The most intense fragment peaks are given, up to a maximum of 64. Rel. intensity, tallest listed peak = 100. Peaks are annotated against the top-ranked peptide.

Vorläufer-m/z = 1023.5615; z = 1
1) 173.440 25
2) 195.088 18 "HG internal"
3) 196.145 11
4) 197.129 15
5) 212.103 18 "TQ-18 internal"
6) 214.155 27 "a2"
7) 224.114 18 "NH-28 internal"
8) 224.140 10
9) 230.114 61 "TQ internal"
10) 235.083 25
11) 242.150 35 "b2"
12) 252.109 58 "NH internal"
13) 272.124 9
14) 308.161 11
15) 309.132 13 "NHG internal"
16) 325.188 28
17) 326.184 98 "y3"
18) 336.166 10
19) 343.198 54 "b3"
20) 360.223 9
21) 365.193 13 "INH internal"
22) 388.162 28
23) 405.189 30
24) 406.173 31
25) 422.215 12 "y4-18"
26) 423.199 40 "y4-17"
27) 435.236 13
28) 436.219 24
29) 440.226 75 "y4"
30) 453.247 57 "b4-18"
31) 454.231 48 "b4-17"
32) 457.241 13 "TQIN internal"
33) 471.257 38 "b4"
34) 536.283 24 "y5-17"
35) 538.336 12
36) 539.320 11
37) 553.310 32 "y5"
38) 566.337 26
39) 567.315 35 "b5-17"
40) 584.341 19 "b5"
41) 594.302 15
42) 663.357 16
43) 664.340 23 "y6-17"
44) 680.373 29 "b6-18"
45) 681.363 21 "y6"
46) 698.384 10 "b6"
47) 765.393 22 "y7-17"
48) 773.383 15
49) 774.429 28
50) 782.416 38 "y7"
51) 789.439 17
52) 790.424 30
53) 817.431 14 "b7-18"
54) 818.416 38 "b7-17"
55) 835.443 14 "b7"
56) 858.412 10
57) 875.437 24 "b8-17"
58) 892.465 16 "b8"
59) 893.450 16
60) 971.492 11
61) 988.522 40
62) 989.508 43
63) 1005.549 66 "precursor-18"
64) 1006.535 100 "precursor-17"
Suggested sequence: QITQINHGL
Probability correct: 0.99
Chemical formula: C44H74N14O14; Calculated mass: 1022.5509 Da; Intensity explained: 68%; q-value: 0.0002; Protein's organism: Homo sapiens; Neutral mass: 1022.554 Da; Order taken from the database: Q1-I2

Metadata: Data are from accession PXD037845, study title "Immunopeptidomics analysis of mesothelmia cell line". Sampled organism(s): Homo sapiens. Enzyme field: none; sample not digested. MS/MS acquired on Orbitrap Fusion.